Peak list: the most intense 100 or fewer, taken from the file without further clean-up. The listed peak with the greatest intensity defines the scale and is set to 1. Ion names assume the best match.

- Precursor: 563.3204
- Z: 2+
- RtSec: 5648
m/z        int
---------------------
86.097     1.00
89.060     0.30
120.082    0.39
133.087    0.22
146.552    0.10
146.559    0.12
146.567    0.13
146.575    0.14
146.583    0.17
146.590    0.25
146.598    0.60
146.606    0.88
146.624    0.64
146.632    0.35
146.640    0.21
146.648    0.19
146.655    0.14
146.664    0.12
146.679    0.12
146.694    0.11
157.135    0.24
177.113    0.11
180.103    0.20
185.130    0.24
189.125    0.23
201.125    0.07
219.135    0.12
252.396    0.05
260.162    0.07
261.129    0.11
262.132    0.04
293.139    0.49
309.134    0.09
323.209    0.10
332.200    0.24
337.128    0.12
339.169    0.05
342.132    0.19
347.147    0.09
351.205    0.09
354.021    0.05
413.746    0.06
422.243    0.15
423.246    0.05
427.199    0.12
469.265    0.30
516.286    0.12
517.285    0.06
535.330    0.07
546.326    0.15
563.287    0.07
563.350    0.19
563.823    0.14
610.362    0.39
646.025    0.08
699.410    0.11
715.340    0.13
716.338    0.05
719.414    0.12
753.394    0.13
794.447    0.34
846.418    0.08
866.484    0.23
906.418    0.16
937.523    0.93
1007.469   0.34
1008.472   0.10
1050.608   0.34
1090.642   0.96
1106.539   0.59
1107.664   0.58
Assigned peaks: 86.097 = imm. L/I, 120.082 = imm. F, 157.135 = a2+, 185.130 = b2+, 189.125 = y2+, 260.162 = y3+, 332.200 = b3+, 339.169 = PSPG internal, 351.205 = PGPV internal, 422.243 = PGPVA internal, 423.246 = PGPVA internal isotope, 516.286 = b5+, 517.285 = b5+ isotope, 535.330 = PGPVAL internal, 610.362 = y7+, 794.447 = y9+, 866.484 = b9+, 937.523 = b10+, 1050.608 = b11+
Call: ALFPSPGPVALG
Estimated probability: 99%
Mods: none
Error: +2.9 ppm
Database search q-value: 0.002
Organism: Homo sapiens
Order not shown by the fragments: A1-L2, P4-S5, P6-V9

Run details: Species of origin: Homo sapiens. The sample: run type: fraction series; strain: SK-N-MC expressing HLA-A*02:01; material: cells; health: Ewing sarcoma; treatment: untreated; extract: HLA class I peptides (bb7.2 immunoprecipitation); fraction: 7. Enzyme field: none; sample not digested. Spectra were acquired on Orbitrap Fusion.